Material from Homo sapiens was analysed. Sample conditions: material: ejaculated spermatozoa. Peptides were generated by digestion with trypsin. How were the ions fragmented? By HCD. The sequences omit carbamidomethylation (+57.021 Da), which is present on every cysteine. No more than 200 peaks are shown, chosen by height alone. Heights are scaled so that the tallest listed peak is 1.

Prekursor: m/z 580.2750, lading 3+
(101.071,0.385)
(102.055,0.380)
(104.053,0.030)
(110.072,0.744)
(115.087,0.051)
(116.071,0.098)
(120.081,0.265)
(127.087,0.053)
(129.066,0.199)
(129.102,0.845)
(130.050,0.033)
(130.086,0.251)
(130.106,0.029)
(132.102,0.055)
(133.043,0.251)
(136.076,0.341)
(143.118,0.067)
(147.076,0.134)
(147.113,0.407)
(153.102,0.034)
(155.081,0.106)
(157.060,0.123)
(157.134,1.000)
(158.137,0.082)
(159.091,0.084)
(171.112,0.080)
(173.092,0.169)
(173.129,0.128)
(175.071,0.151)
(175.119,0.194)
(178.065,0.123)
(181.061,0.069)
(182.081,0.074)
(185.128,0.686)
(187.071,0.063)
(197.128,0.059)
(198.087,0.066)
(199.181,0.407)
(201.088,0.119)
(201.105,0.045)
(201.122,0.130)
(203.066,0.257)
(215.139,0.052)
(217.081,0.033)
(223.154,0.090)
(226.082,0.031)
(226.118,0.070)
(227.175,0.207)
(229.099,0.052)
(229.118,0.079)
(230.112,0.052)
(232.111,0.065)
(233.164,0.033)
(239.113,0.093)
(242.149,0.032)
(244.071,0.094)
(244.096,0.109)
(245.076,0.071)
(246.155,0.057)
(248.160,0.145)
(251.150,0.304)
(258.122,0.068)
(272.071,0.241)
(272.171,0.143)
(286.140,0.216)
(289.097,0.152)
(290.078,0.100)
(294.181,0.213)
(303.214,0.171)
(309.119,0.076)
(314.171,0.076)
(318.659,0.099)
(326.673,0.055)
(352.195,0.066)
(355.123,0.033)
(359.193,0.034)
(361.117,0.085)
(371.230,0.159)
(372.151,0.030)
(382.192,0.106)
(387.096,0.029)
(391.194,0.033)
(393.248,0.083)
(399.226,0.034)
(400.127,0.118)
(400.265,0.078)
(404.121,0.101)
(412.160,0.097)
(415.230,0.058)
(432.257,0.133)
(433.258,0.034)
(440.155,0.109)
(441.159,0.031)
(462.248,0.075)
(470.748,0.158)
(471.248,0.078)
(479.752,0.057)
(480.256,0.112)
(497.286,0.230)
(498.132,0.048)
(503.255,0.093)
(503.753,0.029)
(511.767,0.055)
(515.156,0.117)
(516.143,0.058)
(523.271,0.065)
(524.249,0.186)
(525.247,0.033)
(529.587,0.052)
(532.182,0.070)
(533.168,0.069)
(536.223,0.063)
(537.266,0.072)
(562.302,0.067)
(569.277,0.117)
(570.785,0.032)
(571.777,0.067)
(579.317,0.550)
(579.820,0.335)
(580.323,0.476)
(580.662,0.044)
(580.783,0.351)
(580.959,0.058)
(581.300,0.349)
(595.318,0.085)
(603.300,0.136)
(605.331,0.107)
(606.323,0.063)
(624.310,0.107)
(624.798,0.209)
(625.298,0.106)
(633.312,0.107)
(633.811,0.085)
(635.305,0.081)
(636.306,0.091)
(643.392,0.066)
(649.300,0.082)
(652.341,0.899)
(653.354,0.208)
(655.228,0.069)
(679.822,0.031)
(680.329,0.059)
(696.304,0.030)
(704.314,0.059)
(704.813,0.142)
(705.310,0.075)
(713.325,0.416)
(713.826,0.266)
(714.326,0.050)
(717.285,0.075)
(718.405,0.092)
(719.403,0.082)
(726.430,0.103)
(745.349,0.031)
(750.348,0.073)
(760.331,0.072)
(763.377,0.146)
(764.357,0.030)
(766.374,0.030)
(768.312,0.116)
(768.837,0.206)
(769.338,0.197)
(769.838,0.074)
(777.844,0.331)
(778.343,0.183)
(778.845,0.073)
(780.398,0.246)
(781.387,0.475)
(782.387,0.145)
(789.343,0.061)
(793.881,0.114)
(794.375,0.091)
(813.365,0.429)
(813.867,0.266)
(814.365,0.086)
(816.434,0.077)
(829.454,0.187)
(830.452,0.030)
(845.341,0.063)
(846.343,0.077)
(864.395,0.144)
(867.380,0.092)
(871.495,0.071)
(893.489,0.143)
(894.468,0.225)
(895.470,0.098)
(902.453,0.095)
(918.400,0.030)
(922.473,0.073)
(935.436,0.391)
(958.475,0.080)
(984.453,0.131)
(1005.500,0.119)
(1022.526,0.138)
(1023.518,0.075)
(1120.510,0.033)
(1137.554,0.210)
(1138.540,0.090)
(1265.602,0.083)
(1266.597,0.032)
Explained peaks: y1 +K = 147.11 | y2 +R = 303.21 | y3 +E = 432.26 | y4 +Y = 595.32 | y5 +G = 652.34 | y5++ = 326.67 | y6 +Q(deam) = 781.39 | y6++ = 391.19 | y7 +L = 894.47 | y8 +Q = 1022.53 | y8++ = 511.77 | y9 +D = 1137.55 | y9++ = 569.28 | y10 +Q = 1265.60 | y10++ = 633.31 | y11++ +C = 713.33 | y12++ +E = 777.84 | y13++ +A = 813.37 | b2 +LA = 185.13 | b3 +E = 314.17 | b6 +CQD = 717.29 | b7 +Q = 845.34 | y1-H2O = 129.10 | y1-NH3 = 130.09 | y3-NH3 = 415.23 | y6-H2O = 763.38 | y6-NH3 = 764.36 | y6-H2O++ = 382.19 | y8-NH3 = 1005.50 | y8-NH3++ = 503.26 | y10-H2O++ = 624.31 | y10-NH3++ = 624.80 | y11-H2O++ = 704.31 | y11-NH3++ = 704.81 | y12-H2O++ = 768.84 | a2 = 157.13 | int(AEC) = 361.12 | int(QDQ) = 372.15 | int(CQD) = 404.12 | int(CQDQ) = 532.18 | int(ECQD) = 533.17 | Q immonium = 101.07 | E immonium = 102.06 | C(cam) immonium = 133.04 | Y immonium = 136.08 | y1-H2O isotope = 130.11 | a2 isotope = 158.14 | y3 isotope = 433.26 | y8-NH3++ isotope = 503.75 | y10-NH3++ isotope = 625.30 | y10++ isotope = 633.81 | y11-NH3++ isotope = 705.31 | y11++ isotope = 713.83 | y11++ 2nd isotope = 714.33 | y12-H2O++ isotope = 769.34 | y12-H2O++ 2nd isotope = 769.84 | y12++ isotope = 778.34 | y12++ 2nd isotope = 778.85 | y6 isotope = 782.39 | y13++ isotope = 813.87 | y13++ 2nd isotope = 814.37 | y7 isotope = 895.47 | y10 isotope = 1266.60
Plausible peptides:
- LAECQDQLQ(deam)GYERK	85%
- LAECQDQ(deam)LQGYERK	15%
Precursor mass error: +2.3 ppm
Share of listed intensity explained: 44%
Cleavages seen: 13 of 13
Residues whose order the peaks leave open: none